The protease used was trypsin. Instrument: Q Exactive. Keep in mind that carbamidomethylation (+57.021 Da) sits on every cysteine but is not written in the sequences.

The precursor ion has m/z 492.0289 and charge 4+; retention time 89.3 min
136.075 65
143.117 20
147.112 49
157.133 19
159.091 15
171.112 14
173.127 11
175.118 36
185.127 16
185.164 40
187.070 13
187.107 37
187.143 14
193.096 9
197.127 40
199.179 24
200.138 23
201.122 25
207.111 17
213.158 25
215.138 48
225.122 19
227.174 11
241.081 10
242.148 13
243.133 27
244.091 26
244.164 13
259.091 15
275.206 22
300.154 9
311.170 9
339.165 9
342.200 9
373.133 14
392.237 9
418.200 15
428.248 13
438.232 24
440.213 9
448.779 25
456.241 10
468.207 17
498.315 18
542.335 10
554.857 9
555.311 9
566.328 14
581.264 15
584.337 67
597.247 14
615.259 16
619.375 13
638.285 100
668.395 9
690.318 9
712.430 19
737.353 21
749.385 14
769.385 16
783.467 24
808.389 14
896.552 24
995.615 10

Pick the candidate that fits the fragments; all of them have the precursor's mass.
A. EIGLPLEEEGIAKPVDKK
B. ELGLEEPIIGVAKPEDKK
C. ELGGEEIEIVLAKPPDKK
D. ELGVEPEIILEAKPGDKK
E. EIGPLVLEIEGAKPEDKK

Answer: C
Per candidate, the matched b and y ions number 4 for A, 4 for B, 15 for C, 4 for D and 4 for E.

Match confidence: 0.99
Ions assigned: 147.112 -> y1, 187.107 -> y3-NH3++, 215.138 -> a2, 225.122 -> b2-H2O, 243.133 -> b2, 244.091 -> internal GGE, 275.206 -> y2, 300.154 -> b3, 339.165 -> b4-H2O, 342.200 -> internal EIV, 373.133 -> internal GGEE, 392.237 -> y7++, 438.232 -> internal KPPD, 448.779 -> y8++, 468.207 -> b5-H2O, 498.315 -> y9++, 554.857 -> y10++, 566.328 -> y5-H2O, 584.337 -> y5, 597.247 -> b6-H2O, 615.259 -> b6, 619.375 -> y11++, 712.430 -> y6, 783.467 -> y7, 896.552 -> y8, 995.615 -> y9
Another precursor seems to contribute: LLVAEAAAVGYQDR/3 at m/z 492.60, with 175.118 -> y1, 227.174 -> b2, 418.200 -> y3, 581.264 -> y4, 638.285 -> y5, 668.395 -> b7, 737.353 -> y6, 808.389 -> y7